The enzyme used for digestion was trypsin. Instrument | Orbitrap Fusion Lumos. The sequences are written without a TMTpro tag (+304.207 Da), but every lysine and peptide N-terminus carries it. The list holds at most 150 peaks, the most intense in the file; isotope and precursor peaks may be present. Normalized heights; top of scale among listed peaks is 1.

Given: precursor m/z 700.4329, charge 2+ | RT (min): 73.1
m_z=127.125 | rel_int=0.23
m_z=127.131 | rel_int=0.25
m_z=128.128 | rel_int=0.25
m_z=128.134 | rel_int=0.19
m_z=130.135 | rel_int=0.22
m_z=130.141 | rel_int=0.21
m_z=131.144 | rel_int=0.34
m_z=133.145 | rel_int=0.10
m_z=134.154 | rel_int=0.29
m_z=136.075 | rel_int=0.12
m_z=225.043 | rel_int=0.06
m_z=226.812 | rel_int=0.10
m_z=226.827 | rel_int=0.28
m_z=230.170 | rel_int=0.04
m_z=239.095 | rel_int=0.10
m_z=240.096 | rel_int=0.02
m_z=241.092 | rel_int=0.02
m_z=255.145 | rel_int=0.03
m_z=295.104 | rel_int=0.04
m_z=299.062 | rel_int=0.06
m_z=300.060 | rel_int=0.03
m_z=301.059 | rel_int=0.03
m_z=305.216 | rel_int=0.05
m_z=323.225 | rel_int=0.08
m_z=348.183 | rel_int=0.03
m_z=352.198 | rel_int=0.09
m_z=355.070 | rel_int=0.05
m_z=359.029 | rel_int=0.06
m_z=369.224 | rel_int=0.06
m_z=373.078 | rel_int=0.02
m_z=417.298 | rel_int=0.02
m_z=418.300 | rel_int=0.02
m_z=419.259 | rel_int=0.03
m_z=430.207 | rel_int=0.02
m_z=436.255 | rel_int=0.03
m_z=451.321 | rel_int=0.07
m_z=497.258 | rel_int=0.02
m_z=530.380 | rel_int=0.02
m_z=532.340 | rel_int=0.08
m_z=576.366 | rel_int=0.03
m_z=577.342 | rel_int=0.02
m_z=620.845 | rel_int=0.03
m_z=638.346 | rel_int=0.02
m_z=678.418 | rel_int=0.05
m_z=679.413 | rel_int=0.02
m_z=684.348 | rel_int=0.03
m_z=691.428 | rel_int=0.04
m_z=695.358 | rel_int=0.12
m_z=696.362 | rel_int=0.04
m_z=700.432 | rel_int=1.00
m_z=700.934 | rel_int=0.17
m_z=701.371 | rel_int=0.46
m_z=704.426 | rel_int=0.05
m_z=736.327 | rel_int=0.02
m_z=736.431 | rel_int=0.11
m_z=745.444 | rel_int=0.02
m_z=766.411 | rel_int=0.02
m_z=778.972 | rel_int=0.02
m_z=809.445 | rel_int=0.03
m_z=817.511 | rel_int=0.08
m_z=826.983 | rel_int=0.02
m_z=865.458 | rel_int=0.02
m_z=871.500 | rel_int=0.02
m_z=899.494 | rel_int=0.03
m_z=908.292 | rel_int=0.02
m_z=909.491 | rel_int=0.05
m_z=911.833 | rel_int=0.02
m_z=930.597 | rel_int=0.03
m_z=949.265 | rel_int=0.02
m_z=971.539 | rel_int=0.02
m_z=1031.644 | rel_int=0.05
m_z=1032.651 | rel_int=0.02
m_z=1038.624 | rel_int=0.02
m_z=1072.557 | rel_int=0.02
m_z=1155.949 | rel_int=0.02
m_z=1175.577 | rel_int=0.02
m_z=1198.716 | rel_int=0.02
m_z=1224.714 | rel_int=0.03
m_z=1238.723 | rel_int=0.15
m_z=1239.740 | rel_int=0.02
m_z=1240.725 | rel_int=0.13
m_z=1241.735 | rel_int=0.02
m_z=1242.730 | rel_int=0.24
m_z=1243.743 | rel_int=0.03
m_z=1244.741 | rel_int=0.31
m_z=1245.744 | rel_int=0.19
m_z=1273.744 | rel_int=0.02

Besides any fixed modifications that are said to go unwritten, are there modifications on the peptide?
No.

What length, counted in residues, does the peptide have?
11 residues in total.

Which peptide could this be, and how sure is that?
GTLAGLITPPR
Confidence in the match: firm, 99%

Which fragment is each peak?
[(127.13, "reporter ion"), (127.13, "reporter ion"), (128.13, "reporter ion"), (128.13, "reporter ion"), (130.14, "reporter ion"), (130.14, "reporter ion"), (131.14, "reporter ion"), (133.15, "reporter ion"), (134.15, "reporter ion"), (255.15, "y2-NH3"), (305.22, "intact tag"), (352.20, "y3-NH3"), (369.22, "y3"), (576.37, "b3"), (679.41, "y6-NH3"), (691.43, "prec-H2O++"), (700.43, "prec++"), (700.93, "prec++ 13C"), (704.43, "b5"), (736.43, "y7-NH3"), (817.51, "b6"), (930.60, "b7"), (1031.64, "b8"), (1032.65, "b8 13C"), (1038.62, "y10")]

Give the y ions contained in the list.
y3 and y10.

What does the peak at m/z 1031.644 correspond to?
The signal at m/z 1031.644 is annotated b8: the first 8 residues (GTLAGLIT), charge 1+.